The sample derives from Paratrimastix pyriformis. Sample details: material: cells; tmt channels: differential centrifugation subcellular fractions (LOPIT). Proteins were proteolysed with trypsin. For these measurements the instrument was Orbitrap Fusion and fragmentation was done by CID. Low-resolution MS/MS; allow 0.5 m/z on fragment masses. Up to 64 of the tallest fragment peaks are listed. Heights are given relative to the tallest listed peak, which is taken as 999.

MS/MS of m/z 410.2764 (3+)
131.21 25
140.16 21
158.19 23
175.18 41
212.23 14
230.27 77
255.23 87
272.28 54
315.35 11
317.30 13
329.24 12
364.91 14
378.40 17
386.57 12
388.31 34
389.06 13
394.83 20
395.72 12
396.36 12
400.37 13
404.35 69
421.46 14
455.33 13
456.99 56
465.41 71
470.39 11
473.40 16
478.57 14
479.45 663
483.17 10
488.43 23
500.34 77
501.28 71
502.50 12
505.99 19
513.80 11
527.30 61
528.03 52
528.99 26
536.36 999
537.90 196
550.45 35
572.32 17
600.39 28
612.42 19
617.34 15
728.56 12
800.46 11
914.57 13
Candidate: [TMT6plex]-SALVK[TMT6plex]PR (prob. 0.99)
PTMs: a TMT 6/10/11-plex tag on the N-terminus and a TMT 6/10/11-plex tag on K5 | Error: +0.4 ppm | Intensity explained: 35% | Precursor neutral mass: 1227.807 Da
Peak labels:
  158.19 y1-NH3
  175.18 y1
  255.23 y2-NH3
  272.28 y2
  388.31 b2
  404.35 p-H2O^3+
  456.99 y6^2+
  479.45 b5^2+
  528.03 b6^2+
  600.39 b4